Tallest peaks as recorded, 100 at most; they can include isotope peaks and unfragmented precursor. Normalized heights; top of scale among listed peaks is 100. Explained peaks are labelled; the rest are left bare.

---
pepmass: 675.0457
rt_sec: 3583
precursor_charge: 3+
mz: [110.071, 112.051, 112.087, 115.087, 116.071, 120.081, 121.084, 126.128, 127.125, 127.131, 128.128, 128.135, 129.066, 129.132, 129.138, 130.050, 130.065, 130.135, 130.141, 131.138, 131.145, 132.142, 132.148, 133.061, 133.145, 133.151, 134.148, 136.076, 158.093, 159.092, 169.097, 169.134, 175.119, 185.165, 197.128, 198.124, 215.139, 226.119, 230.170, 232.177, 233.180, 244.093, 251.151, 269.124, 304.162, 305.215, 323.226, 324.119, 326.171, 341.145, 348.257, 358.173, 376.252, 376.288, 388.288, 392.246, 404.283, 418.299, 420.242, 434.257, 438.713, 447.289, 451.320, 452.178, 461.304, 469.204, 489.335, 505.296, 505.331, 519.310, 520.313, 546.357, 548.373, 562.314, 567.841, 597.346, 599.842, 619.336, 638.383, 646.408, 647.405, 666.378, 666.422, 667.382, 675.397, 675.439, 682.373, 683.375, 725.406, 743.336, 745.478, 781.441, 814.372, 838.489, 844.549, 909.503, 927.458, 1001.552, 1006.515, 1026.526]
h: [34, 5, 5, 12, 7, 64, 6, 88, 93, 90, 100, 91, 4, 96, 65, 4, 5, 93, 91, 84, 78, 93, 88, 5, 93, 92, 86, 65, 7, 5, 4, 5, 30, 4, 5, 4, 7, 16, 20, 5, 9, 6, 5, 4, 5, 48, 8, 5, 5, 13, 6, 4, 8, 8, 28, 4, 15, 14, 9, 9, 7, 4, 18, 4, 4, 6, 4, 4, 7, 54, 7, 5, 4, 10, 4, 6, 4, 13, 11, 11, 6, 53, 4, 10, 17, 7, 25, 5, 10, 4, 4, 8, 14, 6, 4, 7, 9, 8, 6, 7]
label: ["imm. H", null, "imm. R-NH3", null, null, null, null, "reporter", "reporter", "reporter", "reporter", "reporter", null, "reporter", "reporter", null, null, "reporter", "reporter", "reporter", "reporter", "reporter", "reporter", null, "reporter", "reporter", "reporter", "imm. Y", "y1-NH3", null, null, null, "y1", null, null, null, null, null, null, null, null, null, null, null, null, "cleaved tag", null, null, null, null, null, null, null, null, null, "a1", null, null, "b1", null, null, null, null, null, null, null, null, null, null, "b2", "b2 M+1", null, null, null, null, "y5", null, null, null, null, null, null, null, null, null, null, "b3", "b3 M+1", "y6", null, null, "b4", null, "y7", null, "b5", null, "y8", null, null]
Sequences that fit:
#1 [TMTpro]-DVYVQLYLQHLTAR, 0.99
Mods: a TMTpro tag on the N-terminus
Molecular formula: C87[13C]7H148N22[15N]2O25
Calculated monoisotopic mass: 2022.1223 Da
Precursor error: -3.5 ppm
Share of listed intensity explained: 75%
Bond coverage: 10 of 13
Protein: Lamina-associated polypeptide 2, isoform alpha (TMPO, P42166)
Protein positions: 35-48
Protein's organism: Homo sapiens
Neutral mass: 2022.115 Da
Residues the ladder does not order: H10-A13

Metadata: The sample is from Homo sapiens. Conditions of this sample: strain: LNCaP; material: nuclear lysate. Protease for the digest: trypsin. Spectra were recorded on Orbitrap Exploris 480 using HCD fragmentation.